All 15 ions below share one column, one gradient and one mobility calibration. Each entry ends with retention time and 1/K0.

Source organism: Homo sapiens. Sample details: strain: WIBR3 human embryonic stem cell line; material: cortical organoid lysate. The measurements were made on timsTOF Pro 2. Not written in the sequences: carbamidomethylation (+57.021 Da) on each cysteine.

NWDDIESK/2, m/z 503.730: 26.6 min, 1/K0 0.814
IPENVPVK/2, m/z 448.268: 21.9 min, 1/K0 0.783
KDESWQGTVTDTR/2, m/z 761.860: 20.4 min, 1/K0 0.973
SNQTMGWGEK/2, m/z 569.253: 17.5 min, 1/K0 0.835
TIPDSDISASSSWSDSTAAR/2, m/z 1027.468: 45.5 min, 1/K0 1.115
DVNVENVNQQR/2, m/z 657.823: 19.2 min, 1/K0 0.883
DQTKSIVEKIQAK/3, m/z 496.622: 23.7 min, 1/K0 0.766
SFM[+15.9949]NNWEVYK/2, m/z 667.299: 42.6 min, 1/K0 0.931
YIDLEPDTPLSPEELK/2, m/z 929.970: 64.2 min, 1/K0 1.067
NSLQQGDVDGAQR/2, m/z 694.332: 12.9 min, 1/K0 0.924
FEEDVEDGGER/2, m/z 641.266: 19.6 min, 1/K0 0.866
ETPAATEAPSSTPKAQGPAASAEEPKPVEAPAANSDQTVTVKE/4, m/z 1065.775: 38.5 min, 1/K0 1.017
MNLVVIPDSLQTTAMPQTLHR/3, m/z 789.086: 68.2 min, 1/K0 0.979
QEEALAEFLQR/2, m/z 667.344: 55.9 min, 1/K0 0.931
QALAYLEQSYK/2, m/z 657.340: 42.5 min, 1/K0 0.929